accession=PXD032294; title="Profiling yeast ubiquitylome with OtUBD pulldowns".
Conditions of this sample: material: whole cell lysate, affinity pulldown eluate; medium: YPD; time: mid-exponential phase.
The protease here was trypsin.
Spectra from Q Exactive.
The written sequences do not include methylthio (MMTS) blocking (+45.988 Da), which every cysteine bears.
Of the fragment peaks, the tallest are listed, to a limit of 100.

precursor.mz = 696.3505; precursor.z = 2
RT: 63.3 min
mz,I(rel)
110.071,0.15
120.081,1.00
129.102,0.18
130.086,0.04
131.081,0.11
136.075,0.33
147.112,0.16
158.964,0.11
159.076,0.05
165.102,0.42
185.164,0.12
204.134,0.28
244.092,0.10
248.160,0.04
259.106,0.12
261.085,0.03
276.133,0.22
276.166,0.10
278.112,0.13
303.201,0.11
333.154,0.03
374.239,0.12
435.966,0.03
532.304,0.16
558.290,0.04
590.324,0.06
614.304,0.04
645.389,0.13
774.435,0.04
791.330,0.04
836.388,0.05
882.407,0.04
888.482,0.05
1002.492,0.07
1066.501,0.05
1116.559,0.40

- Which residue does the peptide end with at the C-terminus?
  Lysine, symbol K.

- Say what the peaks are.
  * 120.081 = imm. F
* 129.102 = y1-H2O
* 130.086 = y1-NH3
* 131.081 = internal GT-CO
* 147.112 = y1
* 159.076 = internal GT
* 204.134 = y2
* 244.092 = internal NE
* 259.106 = b2-NH3
* 276.133 = b2
* 303.201 = y3
* 333.154 = b3
* 374.239 = y4
* 532.304 = y6
* 614.304 = y13-NH3^2+
* 645.389 = y7
* 774.435 = y8
* 888.482 = y9
* 1116.559 = y12

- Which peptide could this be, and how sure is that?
  #1 FQGGNNELGTAVGK [very high, 99%]

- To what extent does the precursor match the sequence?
  Error +1.7 ppm vs. calculated m/z 696.3493.